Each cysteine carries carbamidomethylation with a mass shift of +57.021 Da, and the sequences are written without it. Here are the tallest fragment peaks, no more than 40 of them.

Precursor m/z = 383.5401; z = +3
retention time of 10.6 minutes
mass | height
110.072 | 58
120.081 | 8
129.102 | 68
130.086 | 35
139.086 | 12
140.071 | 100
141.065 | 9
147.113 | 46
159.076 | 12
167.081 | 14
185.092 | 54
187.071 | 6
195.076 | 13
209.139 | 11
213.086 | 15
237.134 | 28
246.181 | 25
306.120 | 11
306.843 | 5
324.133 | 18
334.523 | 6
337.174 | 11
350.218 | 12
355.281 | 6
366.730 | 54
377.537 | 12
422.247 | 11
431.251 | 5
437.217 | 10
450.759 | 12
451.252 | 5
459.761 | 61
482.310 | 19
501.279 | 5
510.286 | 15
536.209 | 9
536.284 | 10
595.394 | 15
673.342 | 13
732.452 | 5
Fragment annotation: 110.072 -> H immonium, 129.102 -> y1-H2O, 130.086 -> y1-NH3, 141.065 -> int TG-H2O, 147.113 -> y1, 159.076 -> int TG, 187.071 -> int GE, 209.139 -> int VH-CO, 213.086 -> b2-H2O, 237.134 -> int VH, 246.181 -> y2, 306.120 -> int GEH-H2O, 306.843 -> y8^3, 324.133 -> int GEH, 350.218 -> int HLV, 366.730 -> y6^2, 377.537 -> p-H2O^3, 422.247 -> y7-H2O^2, 431.251 -> y7^2, 437.217 -> int GEHL, 450.759 -> y8-H2O^2, 451.252 -> y8-NH3^2, 459.761 -> y8^2, 482.310 -> y4, 501.279 -> y9-H2O^2, 510.286 -> y9^2, 536.209 -> b5-H2O, 595.394 -> y5, 732.452 -> y6
What it could be:
  ETGEHLVHVK (prob. 0.99)
Mods: none; Calculated mass: 1147.5986 Da; Precursor mass error: -0.1 ppm; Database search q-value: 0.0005; Protein: Filamin-A (FLNA, P21333); Measured neutral mass: 1147.598 Da; Order not shown by the fragments: V7-H8

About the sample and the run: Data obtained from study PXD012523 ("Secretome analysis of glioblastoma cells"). The sample was taken from Homo sapiens. Digestion of the proteins employed trypsin. Mass spectrometer Q Exactive, fragmentation HCD.